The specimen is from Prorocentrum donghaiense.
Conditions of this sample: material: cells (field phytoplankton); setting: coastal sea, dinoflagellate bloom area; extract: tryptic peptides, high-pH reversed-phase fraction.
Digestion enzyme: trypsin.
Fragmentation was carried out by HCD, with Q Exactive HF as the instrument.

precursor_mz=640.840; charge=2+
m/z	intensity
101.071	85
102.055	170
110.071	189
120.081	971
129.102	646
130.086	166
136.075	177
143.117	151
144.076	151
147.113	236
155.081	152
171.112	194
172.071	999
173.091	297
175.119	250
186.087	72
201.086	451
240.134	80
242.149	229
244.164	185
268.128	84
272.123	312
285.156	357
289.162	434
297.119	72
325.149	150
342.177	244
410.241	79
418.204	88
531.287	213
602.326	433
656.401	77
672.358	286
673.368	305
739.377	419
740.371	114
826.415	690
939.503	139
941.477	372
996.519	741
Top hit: NGLGLSHALENR
P(correct): 99%
Matched intensity: 53%
Backbone bonds with an ion: 10 of 11
Peak assignments: 172.071 (b2); 996.519 (y9); 826.415 (y7); 289.162 (y2); 602.326 (y5); 739.377 (y6); 285.156 (b3); 175.119 (y1); 342.177 (b4); 531.287 (y4); 171.112 (GL internal); 110.071 (imm(H)); 102.055 (imm(E)); 144.076 (a2); 143.117 (GL-CO internal); 325.149 (b4-NH3); 939.503 (y8); 418.204 (y3); 268.128 (b3-NH3)